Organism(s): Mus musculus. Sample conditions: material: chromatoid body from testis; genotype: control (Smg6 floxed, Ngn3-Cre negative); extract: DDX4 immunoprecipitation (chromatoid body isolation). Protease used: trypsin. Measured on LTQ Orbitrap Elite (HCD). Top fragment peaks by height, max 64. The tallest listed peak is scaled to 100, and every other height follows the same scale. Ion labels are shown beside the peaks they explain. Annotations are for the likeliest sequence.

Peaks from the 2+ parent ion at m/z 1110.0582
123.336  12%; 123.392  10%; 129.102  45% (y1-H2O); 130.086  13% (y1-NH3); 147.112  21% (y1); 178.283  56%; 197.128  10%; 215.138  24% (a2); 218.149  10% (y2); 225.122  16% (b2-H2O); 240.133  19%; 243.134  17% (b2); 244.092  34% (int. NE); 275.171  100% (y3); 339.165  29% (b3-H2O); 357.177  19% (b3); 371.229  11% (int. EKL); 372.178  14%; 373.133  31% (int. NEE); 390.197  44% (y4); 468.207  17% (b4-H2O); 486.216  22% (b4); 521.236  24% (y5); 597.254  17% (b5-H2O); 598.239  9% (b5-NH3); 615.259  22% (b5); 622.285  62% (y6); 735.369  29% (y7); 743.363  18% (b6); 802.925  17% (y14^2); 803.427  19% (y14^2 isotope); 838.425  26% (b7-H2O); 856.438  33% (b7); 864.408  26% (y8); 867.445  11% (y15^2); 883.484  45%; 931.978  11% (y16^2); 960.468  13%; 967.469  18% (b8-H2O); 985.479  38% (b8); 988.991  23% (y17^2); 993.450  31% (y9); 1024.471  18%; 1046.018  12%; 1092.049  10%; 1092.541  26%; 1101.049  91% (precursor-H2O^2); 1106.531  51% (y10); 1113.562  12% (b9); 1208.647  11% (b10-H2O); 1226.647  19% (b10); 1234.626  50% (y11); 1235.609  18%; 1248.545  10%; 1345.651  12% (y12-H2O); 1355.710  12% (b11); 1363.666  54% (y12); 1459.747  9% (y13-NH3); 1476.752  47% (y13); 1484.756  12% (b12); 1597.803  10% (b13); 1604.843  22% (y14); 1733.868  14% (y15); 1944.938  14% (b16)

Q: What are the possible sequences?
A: ELNEEKLEKLEEITMDGAK, 0.99

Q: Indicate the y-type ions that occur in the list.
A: y1, y2, y3, y4, y5, y6, y7, y8, y9, y10, y11, y12, y13, y14, y15, y16 and y17.